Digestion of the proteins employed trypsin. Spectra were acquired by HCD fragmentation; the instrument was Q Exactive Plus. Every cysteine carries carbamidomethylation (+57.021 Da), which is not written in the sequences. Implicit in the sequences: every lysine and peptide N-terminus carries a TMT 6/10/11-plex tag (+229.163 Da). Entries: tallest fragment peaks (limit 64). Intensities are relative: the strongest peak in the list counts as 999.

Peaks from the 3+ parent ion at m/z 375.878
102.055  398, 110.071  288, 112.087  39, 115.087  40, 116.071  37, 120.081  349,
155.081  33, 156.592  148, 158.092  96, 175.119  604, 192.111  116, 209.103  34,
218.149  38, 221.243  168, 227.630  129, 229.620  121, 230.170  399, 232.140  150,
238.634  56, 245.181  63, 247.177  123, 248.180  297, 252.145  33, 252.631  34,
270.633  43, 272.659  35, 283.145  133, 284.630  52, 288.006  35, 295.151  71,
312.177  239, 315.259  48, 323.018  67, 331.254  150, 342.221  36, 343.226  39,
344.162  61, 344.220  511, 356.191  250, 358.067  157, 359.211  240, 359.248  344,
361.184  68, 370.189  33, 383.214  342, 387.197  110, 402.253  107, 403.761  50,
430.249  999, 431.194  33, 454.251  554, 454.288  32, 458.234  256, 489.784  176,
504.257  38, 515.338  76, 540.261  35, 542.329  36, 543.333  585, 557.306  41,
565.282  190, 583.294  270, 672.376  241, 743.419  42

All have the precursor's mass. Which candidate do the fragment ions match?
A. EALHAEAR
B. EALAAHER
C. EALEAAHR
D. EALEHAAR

C, namely EALEAAHR. Matched b and y ion counts: 5 for A, 5 for B, 13 for C and 8 for D.

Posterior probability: 99%
Marked peaks: imm E 102.06, imm H 110.07, imm R-17 112.09, y2^2 156.59, y1-17 158.09, y1 175.12, y3^2 192.11, int AH 209.10, y4^2 227.63, intact tag 230.17, y5-18^2 283.15, y2-17 295.15, y2 312.18, b1 359.21, y3 383.21, a2 402.25, b2 430.25, y4 454.25, a3 515.34, b3 543.33, y5-18 565.28, y5 583.29, b4 672.38, b5 743.42